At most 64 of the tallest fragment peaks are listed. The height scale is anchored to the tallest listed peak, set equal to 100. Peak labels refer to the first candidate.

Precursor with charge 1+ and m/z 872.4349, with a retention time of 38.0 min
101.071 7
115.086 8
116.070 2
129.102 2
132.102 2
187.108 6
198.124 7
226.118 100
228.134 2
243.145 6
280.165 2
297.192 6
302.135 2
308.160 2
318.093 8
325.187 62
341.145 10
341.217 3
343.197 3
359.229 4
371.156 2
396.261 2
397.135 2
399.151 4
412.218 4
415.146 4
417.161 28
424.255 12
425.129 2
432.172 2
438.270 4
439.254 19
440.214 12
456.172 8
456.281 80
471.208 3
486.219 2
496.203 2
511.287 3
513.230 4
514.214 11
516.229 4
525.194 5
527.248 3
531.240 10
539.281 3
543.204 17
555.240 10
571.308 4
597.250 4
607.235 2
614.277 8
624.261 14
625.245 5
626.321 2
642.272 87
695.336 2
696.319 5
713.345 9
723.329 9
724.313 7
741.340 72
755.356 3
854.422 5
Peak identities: y1 +L 132.102; y3 +QV 359.229; y4 +P 456.281; y5 +D 571.308; b2 +VS 187.108; b3 +D 302.135; b4 +D 417.161; b5 +P 514.214; b6 +Q 642.272; b7 +V 741.340; y3-H2O 341.217; y4-H2O 438.270; y4-NH3 439.254; y7-H2O 755.356; b4-H2O 399.151; b5-H2O 496.203; b6-H2O 624.261; b6-NH3 625.245; b7-H2O 723.329; b7-NH3 724.313; a5 486.219; a6 614.277; a7 713.345; precursor-H2O 854.422; internal PQ-CO 198.124; internal PQ 226.118; internal QV 228.134; internal SDD 318.093; internal PQV 325.187; internal DPQ 341.145; internal SDDP 415.146; internal DPQV 440.214; internal DDPQ 456.172; Q immonium 101.071
Putative peptide: VSDDPQVL
Certainty: almost certain, 99%
Could also be: none close
Modifications: none
Calculated mass: 871.4287 Da
Precursor mass error: -1.2 ppm
Intensity explained: 82%
Bonds covered: 6 of 7
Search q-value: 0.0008
Source protein: V-type proton ATPase subunit H (ATP6V1H, Q9UI12)
Protein positions: 400-407
Organism: Homo sapiens
Order not fixed by the main ion series: V1-S2

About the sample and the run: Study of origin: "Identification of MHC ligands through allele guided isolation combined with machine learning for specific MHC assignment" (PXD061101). The sample was sourced from Homo sapiens. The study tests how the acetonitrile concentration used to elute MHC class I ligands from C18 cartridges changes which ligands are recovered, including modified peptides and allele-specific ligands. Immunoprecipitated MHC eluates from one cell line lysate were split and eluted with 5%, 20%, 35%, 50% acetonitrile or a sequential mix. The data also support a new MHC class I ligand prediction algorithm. Conditions of this sample: strain: LP-1; material: cell line MHC class I immunopeptides; extract: 50% acetonitrile C18 elution. The workflow contained no protease digestion step. Instrument = Q Exactive; fragmentation = HCD.